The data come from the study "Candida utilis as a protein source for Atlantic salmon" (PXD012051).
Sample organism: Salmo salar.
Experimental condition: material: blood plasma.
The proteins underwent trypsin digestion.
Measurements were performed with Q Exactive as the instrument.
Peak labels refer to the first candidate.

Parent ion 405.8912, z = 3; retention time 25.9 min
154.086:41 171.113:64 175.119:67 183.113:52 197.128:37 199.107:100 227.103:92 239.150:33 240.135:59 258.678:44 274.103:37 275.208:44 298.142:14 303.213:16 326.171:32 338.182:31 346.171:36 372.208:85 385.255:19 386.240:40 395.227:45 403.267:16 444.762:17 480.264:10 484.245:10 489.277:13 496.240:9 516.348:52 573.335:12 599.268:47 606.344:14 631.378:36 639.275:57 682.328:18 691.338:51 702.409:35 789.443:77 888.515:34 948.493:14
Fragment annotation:
275.208  y2 +KK
403.267  y3 +Q
516.348  y4 +L
258.678  y4(2+)
631.378  y5 +D
702.409  y6 +A
789.443  y7 +S
395.227  y7(2+)
888.515  y8 +V
444.762  y8(2+)
372.208  y10(3+) +PE
199.107  b2 +TP
385.255  y3-H2O
386.240  y3-NH3
496.240  b5-H2O
171.113  a2
227.103  int(PE)
274.103  int(SAD)
326.171  int(PEV)
599.268  int(PEVSAD)
Suggested sequence: TPEVSADLQKK
Match probability: 0.99
Other possibilities: none found
PTMs: none; Theoretical neutral mass: 1214.6507 Da; Error: +0.9 ppm; Intensity explained: 61%; Protein match: Lipocalin (LOC106590529, A0A1S3QB59); Taxon: Salmo salar; Observed mass: 1214.652 Da